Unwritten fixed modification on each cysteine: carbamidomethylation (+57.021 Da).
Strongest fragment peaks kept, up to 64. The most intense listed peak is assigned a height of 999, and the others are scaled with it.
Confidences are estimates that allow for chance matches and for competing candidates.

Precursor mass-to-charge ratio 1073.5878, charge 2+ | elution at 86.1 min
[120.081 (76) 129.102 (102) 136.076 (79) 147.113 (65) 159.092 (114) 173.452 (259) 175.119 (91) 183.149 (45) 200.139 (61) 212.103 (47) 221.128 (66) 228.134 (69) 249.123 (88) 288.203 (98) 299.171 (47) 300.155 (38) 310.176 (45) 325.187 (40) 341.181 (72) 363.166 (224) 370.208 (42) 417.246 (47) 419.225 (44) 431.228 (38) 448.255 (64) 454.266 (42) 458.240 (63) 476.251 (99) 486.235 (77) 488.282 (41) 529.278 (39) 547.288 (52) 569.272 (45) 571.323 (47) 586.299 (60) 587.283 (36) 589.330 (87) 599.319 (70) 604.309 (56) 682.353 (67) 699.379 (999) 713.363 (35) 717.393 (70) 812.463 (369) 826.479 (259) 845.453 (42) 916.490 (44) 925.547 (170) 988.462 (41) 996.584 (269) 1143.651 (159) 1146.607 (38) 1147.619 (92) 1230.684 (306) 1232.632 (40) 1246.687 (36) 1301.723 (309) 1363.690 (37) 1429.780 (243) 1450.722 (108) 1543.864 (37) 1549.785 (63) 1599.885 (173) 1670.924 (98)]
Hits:
* TFNIAGLQASFAIIPNAELR | very high
PTMs: none
Mass error: +1.3 ppm
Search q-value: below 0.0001
Protein match: cysteine-S-conjugate beta-lyase (SMUL_2060, A0AA86DZX9)
Protein's organism: Sulfurospirillum multivorans
Precursor neutral mass: 2145.161 Da
Peak labels: 699.379 -> y6, 812.463 -> y7, 1301.723 -> y12, 1230.684 -> y11, 996.584 -> y9, 1429.780 -> y13, 363.166 -> b3, 1599.885 -> y15, 925.547 -> y8, 1143.651 -> y10, 476.251 -> b4, 1670.924 -> y16, 288.203 -> y2, 175.119 -> y1, 249.123 -> b2, 120.081 -> immonium F, 717.393 -> b7, 228.134 -> internal-NI, 682.353 -> y6-17, 221.128 -> a2, 448.255 -> a4, 458.240 -> b4-18, 200.139 -> internal-NI-28, 586.299 -> b6-18, 604.309 -> b6, 547.288 -> b5, 417.246 -> y3, 299.171 -> internal-NIA, 212.103 -> internal-PN, 916.490 -> b9, 845.453 -> b8, 370.208 -> internal-AGLQ, 488.282 -> y4, 325.187 -> internal-IPN, 529.278 -> b5-18, 587.283 -> b6-17
Apparently also in the isolation window: LGEWLVSMTDNSLIAVNASK, 2+, precursor 1074.55. Ions: 147.113 -> y1, 300.155 -> b3, 419.225 -> y4, 486.235 -> b4, 589.330 -> y6, 599.319 -> b5, 1363.690 -> y13, 1450.722 -> y14, 1549.785 -> y15

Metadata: Species in the dataset: Sulfurospirillum multivorans and Sulfurospirillum cavolei NBRC 109482. Recorded for this sample: material: cells; extract: crude extract, short SDS gel cleanup. enzyme=trypsin. Instrument: Orbitrap Fusion, HCD.